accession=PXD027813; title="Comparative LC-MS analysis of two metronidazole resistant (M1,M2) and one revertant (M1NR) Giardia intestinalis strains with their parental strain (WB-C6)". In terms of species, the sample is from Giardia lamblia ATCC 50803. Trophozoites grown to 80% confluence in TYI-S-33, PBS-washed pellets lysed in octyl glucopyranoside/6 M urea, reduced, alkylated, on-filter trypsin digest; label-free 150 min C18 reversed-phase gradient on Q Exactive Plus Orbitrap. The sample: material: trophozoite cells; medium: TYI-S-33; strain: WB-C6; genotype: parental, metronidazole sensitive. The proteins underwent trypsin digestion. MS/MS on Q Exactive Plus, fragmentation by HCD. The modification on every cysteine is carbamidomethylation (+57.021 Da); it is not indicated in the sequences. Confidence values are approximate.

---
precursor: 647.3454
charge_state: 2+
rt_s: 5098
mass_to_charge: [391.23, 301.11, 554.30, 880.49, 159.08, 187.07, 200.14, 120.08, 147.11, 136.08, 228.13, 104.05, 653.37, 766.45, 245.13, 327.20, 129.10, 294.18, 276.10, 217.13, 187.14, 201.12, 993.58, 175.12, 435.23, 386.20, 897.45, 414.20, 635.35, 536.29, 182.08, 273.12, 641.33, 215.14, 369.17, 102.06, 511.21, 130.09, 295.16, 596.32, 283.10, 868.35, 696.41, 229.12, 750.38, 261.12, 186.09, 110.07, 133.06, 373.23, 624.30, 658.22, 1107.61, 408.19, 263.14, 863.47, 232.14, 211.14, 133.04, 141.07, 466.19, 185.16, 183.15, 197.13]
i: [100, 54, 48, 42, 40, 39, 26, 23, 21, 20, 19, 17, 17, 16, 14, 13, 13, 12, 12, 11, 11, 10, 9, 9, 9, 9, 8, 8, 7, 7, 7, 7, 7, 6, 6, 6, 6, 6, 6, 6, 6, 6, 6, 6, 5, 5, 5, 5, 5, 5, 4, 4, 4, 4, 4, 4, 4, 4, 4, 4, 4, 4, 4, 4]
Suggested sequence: DANINLVYPFK (high)
Modifications: none; Chemical formula: C61H92N14O17; Precursor error: -0.2 ppm; Bond coverage: 9 of 10; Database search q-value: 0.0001; Organism: Giardia intestinalis; Neutral mass: 1292.676 Da; Stretches of unproven order: D1-A2
Marked peaks: 120.08 imm F, 129.10 y1-H2O, 130.09 y1-NH3, 136.08 imm Y, 147.11 y1, 159.08 a2, 186.09 internal AN, 187.07 b2, 200.14 internal NI-CO, 217.13 internal PF-CO, 228.13 internal NI, 245.13 internal PF, 261.12 internal YP, 263.14 internal VY, 273.12 a3, 283.10 b3-H2O, 294.18 y2, 301.11 b3, 327.20 internal NLV, 373.23 y3-H2O, 386.20 a4, 391.23 y3, 408.19 internal YPF, 414.20 b4, 511.21 b5-NH3, 536.29 y4-H2O, 554.30 y4, 624.30 b6-NH3, 641.33 b6, 653.37 y5, 766.45 y6, 863.47 y7-NH3, 880.49 y7, 993.58 y8, 1107.61 y9